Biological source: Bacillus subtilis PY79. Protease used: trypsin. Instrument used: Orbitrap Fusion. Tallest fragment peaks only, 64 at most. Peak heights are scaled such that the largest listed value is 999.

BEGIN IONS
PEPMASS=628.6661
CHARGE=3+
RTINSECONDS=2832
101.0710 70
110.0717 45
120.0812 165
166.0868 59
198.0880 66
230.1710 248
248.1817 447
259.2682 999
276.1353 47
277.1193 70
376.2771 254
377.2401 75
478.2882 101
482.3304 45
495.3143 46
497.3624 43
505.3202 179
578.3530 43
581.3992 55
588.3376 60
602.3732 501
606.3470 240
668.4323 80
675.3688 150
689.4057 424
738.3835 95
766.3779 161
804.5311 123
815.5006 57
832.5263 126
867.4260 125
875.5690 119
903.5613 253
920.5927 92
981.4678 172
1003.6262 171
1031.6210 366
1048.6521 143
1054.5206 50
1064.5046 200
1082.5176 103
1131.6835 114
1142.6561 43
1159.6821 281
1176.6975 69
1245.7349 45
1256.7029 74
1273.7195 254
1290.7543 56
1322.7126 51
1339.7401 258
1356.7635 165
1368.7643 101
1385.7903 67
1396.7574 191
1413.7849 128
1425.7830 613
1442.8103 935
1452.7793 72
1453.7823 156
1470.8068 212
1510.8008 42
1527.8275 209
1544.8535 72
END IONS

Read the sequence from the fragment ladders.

Precursor neutral mass is 1882.976 Da (m/z 628.6661, charge state 3+).

y series, C-terminal residue first, counted from water plus a proton (19.018):
y1 376.2771: +357.2593 = K(+229.16)
y2 505.3202: +129.0431 = E
y3 602.3732: +97.0530 = P
y4 689.4057: +87.0325 = S
Last y -> MH+ (whole peptide): 1194.58 = unidentified residues

b series read N-terminus first; origin at a proton (1.007):
b1 377.2401: +376.2328 = F with the terminal +229.16
b2 478.2882: +101.0481 = T
b3 606.3470: +128.0588 = Q
b4 766.3779: +160.0309 = C(+57.02)
b5 867.4260: +101.0481 = T
b6 981.4678: +114.0418 = N
b7 1082.5176: +101.0498 = T

b 1082.5176 plus y 689.4057 differs from the neutral mass plus two protons by 113.07 = L/I

Matched peptide: [TMT6plex]-FTQC[Carbamidomethyl]TNTISPEK[TMT6plex]. Calculated mass: 1882.986 Da. The ladders do not distinguish L from I.

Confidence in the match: 90%
Identified fragments: 101.0710 (immonium Q), 120.0812 (immonium F), 230.1710 (tag ion), 376.2771 (y1+), 377.2401 (b1+), 478.2882 (b2+), 505.3202 (y2+), 578.3530 (a3+), 588.3376 (b3-H2O+), 602.3732 (y3+), 606.3470 (b3+), 689.4057 (y4+), 738.3835 (a4+), 766.3779 (b4+), 867.4260 (b5+), 981.4678 (b6+), 1054.5206 (a7+), 1064.5046 (b7-H2O+), 1082.5176 (b7+)